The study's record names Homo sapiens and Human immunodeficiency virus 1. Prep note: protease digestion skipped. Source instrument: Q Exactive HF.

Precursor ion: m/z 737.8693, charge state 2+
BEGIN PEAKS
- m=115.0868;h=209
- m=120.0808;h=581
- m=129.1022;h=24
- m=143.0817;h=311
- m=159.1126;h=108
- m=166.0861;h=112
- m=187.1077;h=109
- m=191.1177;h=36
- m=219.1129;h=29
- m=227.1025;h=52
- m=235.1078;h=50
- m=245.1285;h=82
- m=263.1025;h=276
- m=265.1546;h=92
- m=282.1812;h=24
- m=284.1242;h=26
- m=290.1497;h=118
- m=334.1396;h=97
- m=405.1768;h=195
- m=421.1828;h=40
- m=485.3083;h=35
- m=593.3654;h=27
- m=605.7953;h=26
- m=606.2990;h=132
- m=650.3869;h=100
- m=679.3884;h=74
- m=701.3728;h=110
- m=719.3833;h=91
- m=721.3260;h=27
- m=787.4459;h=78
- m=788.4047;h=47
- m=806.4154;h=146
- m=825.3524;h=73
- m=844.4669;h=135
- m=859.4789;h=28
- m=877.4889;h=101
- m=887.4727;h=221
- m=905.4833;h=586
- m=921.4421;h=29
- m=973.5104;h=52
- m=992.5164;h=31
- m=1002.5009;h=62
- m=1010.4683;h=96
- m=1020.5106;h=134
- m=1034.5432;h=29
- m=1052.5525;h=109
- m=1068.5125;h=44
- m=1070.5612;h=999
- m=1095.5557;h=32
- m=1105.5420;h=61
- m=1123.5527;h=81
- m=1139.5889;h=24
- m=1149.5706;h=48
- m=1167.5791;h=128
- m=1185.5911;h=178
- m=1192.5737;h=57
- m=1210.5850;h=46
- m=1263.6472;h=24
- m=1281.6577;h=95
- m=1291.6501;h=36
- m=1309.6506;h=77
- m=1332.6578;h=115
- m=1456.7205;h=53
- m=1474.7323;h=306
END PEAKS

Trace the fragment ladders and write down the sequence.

With m/z 737.8693 and charge 2+, the precursor has a neutral mass of 1473.724 Da.

y ladder, read from the C-terminal end, beginning with water plus a proton (19.018):
y1 166.0861: +147.0683 = F
y2 265.1546: +99.0685 = V
y ion 593.3654: +328.2108 = residues left unassigned
y ion 650.3869: +57.0215 = G
y ion 787.4459: +137.0590 = H
y ion 844.4669: +57.0210 = G
y ion 973.5104: +129.0435 = E
y ion 1070.5612: +97.0508 = P
y ion 1185.5911: +115.0299 = D
y ion 1332.6578: +147.0667 = F
Beyond the last y ion, up to the whole peptide (MH+): 142.07 = perhaps A + A

b series read N-terminus first; origin at a proton (1.007):
b2 143.0817: +142.0744 = perhaps A + A
b3 290.1497: +147.0680 = F
b4 405.1768: +115.0271 = D
b ion 825.3524: +420.1756 = residues left unassigned
b ion 1010.4683: +185.1159 = a gap that may be G + K (this step gives no order)
b ion 1123.5527: +113.0844 = L/I
b ion 1210.5850: +87.0323 = S
b ion 1309.6506: +99.0656 = V
The gap from the last b ion to the whole peptide (MH+, less water) is 147.07, which corresponds to F

Given the precursor mass, the b ion at 1010.4683 and the y ion at 593.3654 break bonds that are 128.10 apart: K

What the steps support is <gap 142.0744>FDPEGHGKLSVF; they leave the rest open. I and L are not distinguished.

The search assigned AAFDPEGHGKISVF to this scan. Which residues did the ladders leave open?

142.0744 Da is AA, whose residues add up to 142.074.
Whole peptide: calculated 1473.725 Da, measured 1473.724.

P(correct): 0.99
Fragment matches: a2 (115.09) | immonium F (120.08) | b2 (143.08) | internal SV-CO (159.11) | y1 (166.09) | internal SV (187.11) | internal AF-CO (191.12) | internal AF (219.11) | internal PE (227.10) | internal FD-CO (235.11) | internal FD (263.10) | y2 (265.15) | internal PEG (284.12) | b3 (290.15) | internal AFD (334.14) | b4 (405.18) | internal PEGH (421.18) | y5 (593.37) | b12++ (605.80) | internal PEGHGK (606.30) | y6 (650.39) | y7 (787.45) | b8 (825.35) | y8 (844.47) | y9 (973.51) | b10 (1010.47) | y10-H2O (1052.55) | y10 (1070.56) | a11 (1095.56) | b11-H2O (1105.54) | b11 (1123.55) | y11-H2O (1167.58) | y11 (1185.59) | b12-H2O (1192.57) | b12 (1210.59) | a13 (1281.66) | b13-H2O (1291.65) | b13 (1309.65) | y12 (1332.66) | precursor (1474.73)